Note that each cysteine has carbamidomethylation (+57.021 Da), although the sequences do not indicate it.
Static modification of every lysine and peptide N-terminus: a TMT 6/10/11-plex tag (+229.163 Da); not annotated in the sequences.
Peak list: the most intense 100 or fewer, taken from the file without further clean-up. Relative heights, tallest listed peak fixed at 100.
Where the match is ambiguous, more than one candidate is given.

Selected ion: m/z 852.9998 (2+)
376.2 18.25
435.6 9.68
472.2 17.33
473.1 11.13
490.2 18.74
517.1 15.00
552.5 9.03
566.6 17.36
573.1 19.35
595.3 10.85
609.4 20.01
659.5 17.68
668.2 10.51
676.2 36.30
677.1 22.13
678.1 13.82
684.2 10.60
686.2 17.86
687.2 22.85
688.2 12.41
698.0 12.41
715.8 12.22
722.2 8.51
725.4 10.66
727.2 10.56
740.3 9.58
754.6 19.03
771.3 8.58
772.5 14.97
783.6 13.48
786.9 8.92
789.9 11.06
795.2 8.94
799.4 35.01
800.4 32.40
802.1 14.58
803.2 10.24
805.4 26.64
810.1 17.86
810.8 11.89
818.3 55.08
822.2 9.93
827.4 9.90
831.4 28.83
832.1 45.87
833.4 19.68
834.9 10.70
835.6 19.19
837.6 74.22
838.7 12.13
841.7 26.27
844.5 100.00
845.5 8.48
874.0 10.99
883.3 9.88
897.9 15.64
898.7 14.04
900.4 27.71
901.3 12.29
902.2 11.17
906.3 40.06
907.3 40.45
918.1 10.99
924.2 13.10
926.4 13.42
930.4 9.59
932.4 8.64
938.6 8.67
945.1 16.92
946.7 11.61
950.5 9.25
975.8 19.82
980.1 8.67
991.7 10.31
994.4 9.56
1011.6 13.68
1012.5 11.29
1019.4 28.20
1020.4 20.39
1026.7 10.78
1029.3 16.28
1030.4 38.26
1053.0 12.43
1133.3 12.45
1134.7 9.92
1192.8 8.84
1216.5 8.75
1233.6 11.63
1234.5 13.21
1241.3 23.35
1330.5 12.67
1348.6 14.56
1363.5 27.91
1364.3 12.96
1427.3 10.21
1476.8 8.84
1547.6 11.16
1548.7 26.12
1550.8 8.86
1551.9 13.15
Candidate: IETLLTEWNK
Chance of being right: 0.99
Modifications: only the fixed ones
Mass error: -0.8 ppm
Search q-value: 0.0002
Species: Mus musculus
Peak identities: y1 376.2; b2 or y2-H2O 472.2; y2 490.2; b3 573.1; b4-H2O 668.2; y3 676.2; b4 686.2; b5 799.4; y4 805.4; b6 900.4; b6 isotope 901.3; y5 906.3; y6 1019.4; y6 isotope 1020.4; y8-NH3 1216.5; y8 1233.6

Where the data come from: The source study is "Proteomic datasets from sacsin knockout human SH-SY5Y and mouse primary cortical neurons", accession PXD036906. Sample species: Mus musculus. The sample was digested using trypsin. Precursors were fragmented using CID. Low-resolution MS/MS; allow 0.5 m/z on fragment masses.